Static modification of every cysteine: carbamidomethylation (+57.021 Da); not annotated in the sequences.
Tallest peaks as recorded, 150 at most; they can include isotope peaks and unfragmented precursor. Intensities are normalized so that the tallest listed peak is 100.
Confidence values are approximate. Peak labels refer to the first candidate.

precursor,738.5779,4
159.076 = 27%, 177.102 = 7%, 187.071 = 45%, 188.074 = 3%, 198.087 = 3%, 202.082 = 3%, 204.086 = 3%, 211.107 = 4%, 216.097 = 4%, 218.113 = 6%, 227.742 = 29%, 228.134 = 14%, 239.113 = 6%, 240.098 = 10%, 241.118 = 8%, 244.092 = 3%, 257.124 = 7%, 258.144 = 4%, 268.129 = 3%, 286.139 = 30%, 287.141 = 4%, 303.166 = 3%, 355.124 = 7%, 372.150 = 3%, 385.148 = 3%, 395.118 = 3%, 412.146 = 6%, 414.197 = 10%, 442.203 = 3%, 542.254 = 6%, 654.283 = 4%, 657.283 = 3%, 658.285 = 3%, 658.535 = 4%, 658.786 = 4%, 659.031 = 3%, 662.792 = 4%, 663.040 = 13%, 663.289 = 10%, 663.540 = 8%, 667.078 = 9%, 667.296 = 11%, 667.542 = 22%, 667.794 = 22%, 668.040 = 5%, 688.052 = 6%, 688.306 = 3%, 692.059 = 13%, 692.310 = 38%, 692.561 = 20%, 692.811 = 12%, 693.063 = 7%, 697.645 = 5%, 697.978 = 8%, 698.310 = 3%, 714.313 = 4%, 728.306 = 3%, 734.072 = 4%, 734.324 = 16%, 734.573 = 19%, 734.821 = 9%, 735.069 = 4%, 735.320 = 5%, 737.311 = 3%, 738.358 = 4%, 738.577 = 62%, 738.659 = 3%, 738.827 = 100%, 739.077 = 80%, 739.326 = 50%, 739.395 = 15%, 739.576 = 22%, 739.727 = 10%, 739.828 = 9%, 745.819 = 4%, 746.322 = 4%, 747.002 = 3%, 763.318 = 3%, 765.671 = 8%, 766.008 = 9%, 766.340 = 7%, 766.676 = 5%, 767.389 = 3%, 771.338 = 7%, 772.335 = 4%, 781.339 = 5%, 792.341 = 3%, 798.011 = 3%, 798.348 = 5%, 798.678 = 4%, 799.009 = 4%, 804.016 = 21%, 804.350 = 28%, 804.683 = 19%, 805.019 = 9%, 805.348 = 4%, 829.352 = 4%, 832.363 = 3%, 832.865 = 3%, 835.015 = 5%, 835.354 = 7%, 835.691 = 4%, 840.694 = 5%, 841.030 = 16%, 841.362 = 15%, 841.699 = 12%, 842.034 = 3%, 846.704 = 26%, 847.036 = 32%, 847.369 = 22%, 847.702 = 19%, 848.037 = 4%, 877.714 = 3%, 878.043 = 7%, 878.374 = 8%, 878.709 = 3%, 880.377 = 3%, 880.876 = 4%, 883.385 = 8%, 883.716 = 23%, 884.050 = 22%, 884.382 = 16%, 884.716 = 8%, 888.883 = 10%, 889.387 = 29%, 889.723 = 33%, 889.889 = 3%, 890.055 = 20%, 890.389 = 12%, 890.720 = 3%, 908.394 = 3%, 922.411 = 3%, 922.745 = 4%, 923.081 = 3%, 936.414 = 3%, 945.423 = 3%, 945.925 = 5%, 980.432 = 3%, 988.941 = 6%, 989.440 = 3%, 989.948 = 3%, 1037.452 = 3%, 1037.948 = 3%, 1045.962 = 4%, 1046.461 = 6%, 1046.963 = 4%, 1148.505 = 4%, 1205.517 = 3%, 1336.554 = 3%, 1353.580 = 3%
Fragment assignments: 218.11 -> y2 +AQ | 442.20 -> y4 +HS | 771.34 -> y8 | 908.39 -> y9 +H | 1353.58 -> y13 | 745.82 -> y14²⁺ +H | 781.34 -> y15²⁺ +A | 888.88 -> y17²⁺ +NT | 945.42 -> y18²⁺ +L | 988.94 -> y19²⁺ +S | 1045.96 -> y20²⁺ +N | 697.65 -> y20³⁺ | 765.67 -> y22³⁺ +GF | 1205.52 -> y23²⁺ +D | 804.02 -> y23³⁺ | 846.70 -> y24³⁺ +Q | 889.39 -> y25³⁺ +Q | 667.30 -> y25⁴⁺ | 922.41 -> y26³⁺ +V | 692.06 -> y26⁴⁺ | 187.07 -> b2 +DA | 286.14 -> b3 +V | 414.20 -> b4 +Q | 542.25 -> b5 +Q | 657.28 -> b6 +D | 1336.55 -> y13-NH3 | 880.38 -> y17-NH3²⁺ | 936.41 -> y18-H2O²⁺ | 980.43 -> y19-NH3²⁺ | 1037.45 -> y20-NH3²⁺ | 268.13 -> b3-H2O | 159.08 -> a2 | 258.14 -> a3 | 734.07 -> prec-H2O⁴⁺ | 734.32 -> prec-NH3⁴⁺ | 738.58 -> prec⁴⁺ | 198.09 -> int NT-H2O | 202.08 -> int NS | 216.10 -> int NT | 228.13 -> int VQ | 239.11 -> int HT | 244.09 -> int QD | 257.12 -> int QQ | 372.15 -> int QQD | 188.07 -> b2+i | 287.14 -> b3+i | 658.29 -> b6+i | 667.54 -> y25⁴⁺+i | 667.79 -> y25⁴⁺+2i | 668.04 -> y25⁴⁺+3i | 692.31 -> y26⁴⁺+i | 692.56 -> y26⁴⁺+2i | 692.81 -> y26⁴⁺+3i | 697.98 -> y20³⁺+i | 698.31 -> y20³⁺+2i | 734.57 -> prec-NH3⁴⁺+i | 734.82 -> prec-NH3⁴⁺+2i | 735.07 -> prec-NH3⁴⁺+3i | 738.83 -> prec⁴⁺+i | 739.08 -> prec⁴⁺+2i | 739.33 -> prec⁴⁺+3i | 746.32 -> y14²⁺+i | 766.01 -> y22³⁺+i | 766.34 -> y22³⁺+2i | 766.68 -> y22³⁺+3i | 772.34 -> y8+i | 804.35 -> y23³⁺+i | 804.68 -> y23³⁺+2i | 805.02 -> y23³⁺+3i | 847.04 -> y24³⁺+i | 847.37 -> y24³⁺+2i | 847.70 -> y24³⁺+3i | 880.88 -> y17-NH3²⁺+i | 889.72 -> y25³⁺+i | 890.06 -> y25³⁺+2i | 890.39 -> y25³⁺+3i | 922.75 -> y26³⁺+i | 923.08 -> y26³⁺+2i | 945.93 -> y18²⁺+i | 989.44 -> y19²⁺+i | 989.95 -> y19²⁺+2i | 1037.95 -> y20-NH3²⁺+i | 1046.46 -> y20²⁺+i | 1046.96 -> y20²⁺+2i
Plausible peptides:
  DAVQQDGFNSLNTAHTTENHGTGNHSAQ, 0.99
Modifications: none | Monoisotopic mass: 2950.2826 Da | Precursor error: -0.0 ppm | Intensity explained: 71% | Bond coverage: 16 of 27 | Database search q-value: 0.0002 | Measured neutral mass: 2950.282 Da | Order not shown by the fragments: D1-A2, G7-F8, N12-T13, T16-N19, G21-N24, H25-S26, A27-Q28

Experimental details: Peptides were generated by digestion with trypsin. Note that fragmentation was by HCD.